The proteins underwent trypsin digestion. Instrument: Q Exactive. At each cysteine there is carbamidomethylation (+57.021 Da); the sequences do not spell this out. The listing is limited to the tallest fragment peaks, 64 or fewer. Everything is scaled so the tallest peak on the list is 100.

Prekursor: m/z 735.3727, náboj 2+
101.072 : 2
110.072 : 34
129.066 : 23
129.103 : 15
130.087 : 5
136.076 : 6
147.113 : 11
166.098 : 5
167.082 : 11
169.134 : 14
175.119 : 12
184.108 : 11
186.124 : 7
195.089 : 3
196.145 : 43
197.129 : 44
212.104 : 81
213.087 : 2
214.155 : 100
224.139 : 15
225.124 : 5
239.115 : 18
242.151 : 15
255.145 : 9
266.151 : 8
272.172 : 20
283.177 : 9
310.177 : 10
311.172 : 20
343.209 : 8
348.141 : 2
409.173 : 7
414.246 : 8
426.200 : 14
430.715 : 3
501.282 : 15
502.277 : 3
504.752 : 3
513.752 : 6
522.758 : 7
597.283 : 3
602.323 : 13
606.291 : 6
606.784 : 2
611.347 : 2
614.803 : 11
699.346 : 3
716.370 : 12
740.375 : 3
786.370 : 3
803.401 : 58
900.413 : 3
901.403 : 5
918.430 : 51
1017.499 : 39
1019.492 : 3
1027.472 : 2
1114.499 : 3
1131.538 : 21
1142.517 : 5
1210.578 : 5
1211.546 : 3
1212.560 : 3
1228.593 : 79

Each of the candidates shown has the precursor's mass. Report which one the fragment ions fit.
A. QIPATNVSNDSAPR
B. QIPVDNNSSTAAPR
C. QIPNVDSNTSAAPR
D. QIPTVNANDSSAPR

Best fit: C
Compare the matched b and y ions: 7 for A, 10 for B, 14 for C and 7 for D.

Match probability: 0.99
Fragment matches: a2 (214.16); internal PN (212.10); y12 (1228.59); y8 (803.40); y9 (918.43); y10 (1017.50); y11 (1131.54); y2 (272.17); internal PNV (311.17); b2 (242.15); b2-H2O (224.14); y5 (501.28); internal PNVD (426.20); y6 (602.32); y7 (716.37); y1 (175.12); y12++ (614.80); internal PN-CO (184.11); y2-NH3 (255.15); y3 (343.21); y4 (414.25); y12-NH3++ (606.29); y9-NH3 (901.40); b2-NH3 (225.12); y12-H2O (1210.58); y9-H2O (900.41); y8-NH3 (786.37); y7-NH3 (699.35); a1 (101.07)